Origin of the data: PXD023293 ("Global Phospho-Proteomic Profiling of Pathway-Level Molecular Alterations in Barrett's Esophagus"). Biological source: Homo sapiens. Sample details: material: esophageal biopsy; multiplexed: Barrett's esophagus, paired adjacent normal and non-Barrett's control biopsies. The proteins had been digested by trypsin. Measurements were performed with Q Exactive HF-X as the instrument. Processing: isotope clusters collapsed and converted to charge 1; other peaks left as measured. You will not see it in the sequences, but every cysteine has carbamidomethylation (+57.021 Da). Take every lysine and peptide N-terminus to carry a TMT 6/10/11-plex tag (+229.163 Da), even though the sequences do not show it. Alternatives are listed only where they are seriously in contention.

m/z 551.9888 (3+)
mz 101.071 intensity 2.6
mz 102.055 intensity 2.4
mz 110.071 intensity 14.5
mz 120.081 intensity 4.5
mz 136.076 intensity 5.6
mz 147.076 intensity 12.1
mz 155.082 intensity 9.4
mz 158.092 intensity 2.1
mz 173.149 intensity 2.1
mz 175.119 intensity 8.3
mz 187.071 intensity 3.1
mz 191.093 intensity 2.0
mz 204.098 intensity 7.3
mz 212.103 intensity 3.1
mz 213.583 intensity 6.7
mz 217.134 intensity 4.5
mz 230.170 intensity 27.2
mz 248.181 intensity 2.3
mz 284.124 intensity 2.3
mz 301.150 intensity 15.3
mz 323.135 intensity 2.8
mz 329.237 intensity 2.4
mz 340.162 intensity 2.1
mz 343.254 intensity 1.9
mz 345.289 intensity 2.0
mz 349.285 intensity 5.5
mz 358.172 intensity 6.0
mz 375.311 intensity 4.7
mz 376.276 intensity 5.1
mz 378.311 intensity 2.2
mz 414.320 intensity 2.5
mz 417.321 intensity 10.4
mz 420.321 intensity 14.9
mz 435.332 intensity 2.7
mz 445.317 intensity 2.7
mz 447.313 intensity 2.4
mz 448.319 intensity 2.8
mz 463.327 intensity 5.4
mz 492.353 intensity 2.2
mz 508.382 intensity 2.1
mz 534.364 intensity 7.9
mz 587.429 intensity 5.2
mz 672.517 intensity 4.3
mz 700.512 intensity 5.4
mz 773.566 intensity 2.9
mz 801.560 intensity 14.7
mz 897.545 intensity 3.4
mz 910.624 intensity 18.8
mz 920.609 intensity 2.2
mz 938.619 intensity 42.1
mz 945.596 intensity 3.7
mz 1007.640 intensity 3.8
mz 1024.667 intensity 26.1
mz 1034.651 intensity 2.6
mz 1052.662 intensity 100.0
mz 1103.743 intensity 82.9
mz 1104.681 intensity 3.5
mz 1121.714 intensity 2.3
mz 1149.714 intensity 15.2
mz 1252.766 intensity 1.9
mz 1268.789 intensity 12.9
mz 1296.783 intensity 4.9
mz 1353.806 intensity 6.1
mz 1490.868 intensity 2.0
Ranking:
  KITHNPFGPGQ (firm, 99%)
Mods: only the fixed ones; Monoisotopic mass: 1652.9404 Da; Explained intensity: 63%; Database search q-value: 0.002; Protein match: Galectin-4 (LGALS4, P56470); Residues: 262-272; Organism: Homo sapiens; Residues whose order the peaks leave open: none
Peaks accounted for: 1052.662 [b5], 938.619 [b4], 230.170 [intact tag], 1024.667 [a5], 910.624 [a4], 301.150 [y3], 1149.714 [b6], 801.560 [b3], 110.071 [immonium H], 1268.789 [a7], 147.076 [y1], 155.082 [GP internal], 204.098 [y2], 1353.806 [b8], 358.172 [y4], 700.512 [b2], 587.429 [b1], 1296.783 [b7], 120.081 [immonium F], 672.517 [a2], 187.071 [y2-NH3], 212.103 [NP internal], 773.566 [a3], 101.071 [immonium Q], 1034.651 [b5-H2O], 1121.714 [a6], 284.124 [y3-NH3], 920.609 [b4-H2O], 340.162 [y4-H2O]